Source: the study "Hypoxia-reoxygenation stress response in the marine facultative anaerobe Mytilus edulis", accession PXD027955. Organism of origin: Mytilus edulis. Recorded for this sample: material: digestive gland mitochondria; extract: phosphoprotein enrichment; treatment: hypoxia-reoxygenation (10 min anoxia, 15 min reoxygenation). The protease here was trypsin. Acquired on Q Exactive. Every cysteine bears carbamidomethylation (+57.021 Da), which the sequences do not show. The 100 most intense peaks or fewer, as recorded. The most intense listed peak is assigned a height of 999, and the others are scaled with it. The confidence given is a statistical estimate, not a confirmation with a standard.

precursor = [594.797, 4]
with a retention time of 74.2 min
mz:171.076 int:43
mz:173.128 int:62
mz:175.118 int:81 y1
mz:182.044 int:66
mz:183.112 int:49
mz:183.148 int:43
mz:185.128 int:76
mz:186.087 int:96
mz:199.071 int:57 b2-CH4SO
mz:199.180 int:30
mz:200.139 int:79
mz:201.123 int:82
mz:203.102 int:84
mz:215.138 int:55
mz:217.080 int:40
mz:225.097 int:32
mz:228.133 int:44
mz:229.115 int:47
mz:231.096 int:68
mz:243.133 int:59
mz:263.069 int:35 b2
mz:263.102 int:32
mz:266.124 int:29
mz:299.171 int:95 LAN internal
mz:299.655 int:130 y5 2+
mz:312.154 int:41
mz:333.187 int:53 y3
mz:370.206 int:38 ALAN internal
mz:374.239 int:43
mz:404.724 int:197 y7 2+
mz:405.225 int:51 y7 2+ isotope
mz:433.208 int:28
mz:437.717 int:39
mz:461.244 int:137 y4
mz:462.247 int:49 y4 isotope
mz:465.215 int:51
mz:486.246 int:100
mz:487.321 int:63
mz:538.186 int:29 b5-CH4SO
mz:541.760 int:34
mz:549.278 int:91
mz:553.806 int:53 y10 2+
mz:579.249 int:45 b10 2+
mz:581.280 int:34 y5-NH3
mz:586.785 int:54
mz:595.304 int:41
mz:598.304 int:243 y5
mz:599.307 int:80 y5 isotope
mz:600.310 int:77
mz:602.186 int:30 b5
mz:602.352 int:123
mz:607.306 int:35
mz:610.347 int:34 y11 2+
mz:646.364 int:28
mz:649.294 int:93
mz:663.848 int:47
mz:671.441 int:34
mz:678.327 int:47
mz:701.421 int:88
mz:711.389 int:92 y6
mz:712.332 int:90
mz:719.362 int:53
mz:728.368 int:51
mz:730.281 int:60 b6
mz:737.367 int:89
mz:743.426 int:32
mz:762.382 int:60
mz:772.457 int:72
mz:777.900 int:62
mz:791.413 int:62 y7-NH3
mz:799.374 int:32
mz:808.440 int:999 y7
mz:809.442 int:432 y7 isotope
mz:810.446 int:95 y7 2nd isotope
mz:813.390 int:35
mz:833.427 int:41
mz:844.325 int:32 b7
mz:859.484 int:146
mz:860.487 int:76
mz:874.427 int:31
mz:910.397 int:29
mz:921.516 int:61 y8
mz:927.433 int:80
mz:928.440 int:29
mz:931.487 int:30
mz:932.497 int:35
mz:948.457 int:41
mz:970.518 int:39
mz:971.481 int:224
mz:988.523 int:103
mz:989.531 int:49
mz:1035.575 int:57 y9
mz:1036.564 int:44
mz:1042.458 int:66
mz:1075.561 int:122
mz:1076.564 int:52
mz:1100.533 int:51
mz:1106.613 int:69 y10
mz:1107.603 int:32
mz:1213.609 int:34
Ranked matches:
#1 DM[Oxidation]SHDKNLEALANIPIHQSAR	high, 99%
Formula: C99H162N32O34S | Theoretical neutral mass: 2375.1652 Da | Matched intensity: 45% | Bond coverage: 14 of 20 | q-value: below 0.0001 | Protein match: TRPA1 (MEDL_34026, A0A8S3SII9) | Measured neutral mass: 2375.159 Da | Residues whose order the peaks leave open: D1-M2, S3-D5, L8-A10, S19-A20